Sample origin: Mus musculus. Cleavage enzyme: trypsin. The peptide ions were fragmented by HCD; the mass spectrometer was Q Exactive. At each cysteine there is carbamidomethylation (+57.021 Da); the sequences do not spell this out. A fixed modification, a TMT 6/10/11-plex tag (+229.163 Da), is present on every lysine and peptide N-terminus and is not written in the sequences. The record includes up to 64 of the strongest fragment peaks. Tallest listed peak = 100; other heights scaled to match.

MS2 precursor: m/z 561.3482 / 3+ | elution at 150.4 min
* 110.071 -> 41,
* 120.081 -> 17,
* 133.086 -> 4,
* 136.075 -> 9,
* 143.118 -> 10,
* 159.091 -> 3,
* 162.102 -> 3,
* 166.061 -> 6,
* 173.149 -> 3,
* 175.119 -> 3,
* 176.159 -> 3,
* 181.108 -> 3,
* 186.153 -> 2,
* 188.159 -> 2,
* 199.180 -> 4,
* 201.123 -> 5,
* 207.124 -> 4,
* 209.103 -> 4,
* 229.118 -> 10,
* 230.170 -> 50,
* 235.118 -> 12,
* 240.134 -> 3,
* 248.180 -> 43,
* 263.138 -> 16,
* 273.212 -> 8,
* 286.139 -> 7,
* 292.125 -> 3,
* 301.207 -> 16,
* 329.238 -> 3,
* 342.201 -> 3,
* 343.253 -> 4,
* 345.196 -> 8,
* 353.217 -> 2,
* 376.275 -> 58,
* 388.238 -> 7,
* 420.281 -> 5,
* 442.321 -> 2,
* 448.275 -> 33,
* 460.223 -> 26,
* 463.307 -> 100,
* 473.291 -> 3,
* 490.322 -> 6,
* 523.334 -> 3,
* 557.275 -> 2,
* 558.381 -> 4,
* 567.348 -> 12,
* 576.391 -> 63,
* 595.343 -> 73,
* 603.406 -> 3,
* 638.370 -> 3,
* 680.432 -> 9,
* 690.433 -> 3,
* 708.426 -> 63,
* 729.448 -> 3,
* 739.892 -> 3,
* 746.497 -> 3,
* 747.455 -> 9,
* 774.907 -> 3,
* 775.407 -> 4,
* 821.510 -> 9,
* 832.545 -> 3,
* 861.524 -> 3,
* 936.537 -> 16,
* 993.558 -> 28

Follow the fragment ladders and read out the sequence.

The precursor at m/z 561.3482 with charge 3+ has a neutral mass of 1681.023 Da.

y series, read from the C-terminus, starting from water plus a proton (19.018):
y1 376.275: +357.257 = K(+229.16)
y2 463.307: +87.032 = S
y3 576.391: +113.084 = L/I
y5 746.497: +170.106 = possibly A + V, or G + L/I
y6 861.524: +115.027 = D
The gap from the last y ion to the whole peptide (MH+) is 820.51, which corresponds to residues not identified by this step

Beginning at a proton (1.007), read the b ions from the N-terminus:
b1 301.207: +300.200 = A with the terminal +229.16
b2 448.275: +147.068 = F
b3 595.343: +147.068 = F
b4 708.426: +113.083 = L/I
b5 821.510: +113.084 = L/I
b6 936.537: +115.027 = D
b7 993.558: +57.021 = G

Across the two ladders, b 993.558 to the complement of y 576.391: 113.09 = L/I

The matched peptide is AFFLLDGILSK, calculated mass 1681.022 Da. The ladders do not distinguish L from I.

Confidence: near certain, 99%
Interpreted peaks: 376.275 (y1) | 463.307 (y2) | 576.391 (y3) | 746.497 (y5) | 861.524 (y6) | 301.207 (b1) | 448.275 (b2) | 595.343 (b3) | 708.426 (b4) | 821.510 (b5) | 936.537 (b6) | 993.558 (b7) | 558.381 (y3-H2O) | 273.212 (a1) | 420.281 (a2) | 567.348 (a3) | 680.432 (a4) | 201.123 (LS internal) | 229.118 (LD internal) | 286.139 (LDG internal) | 342.201 (LLD internal) | 120.081 (imm F) | 230.170 (whole tag)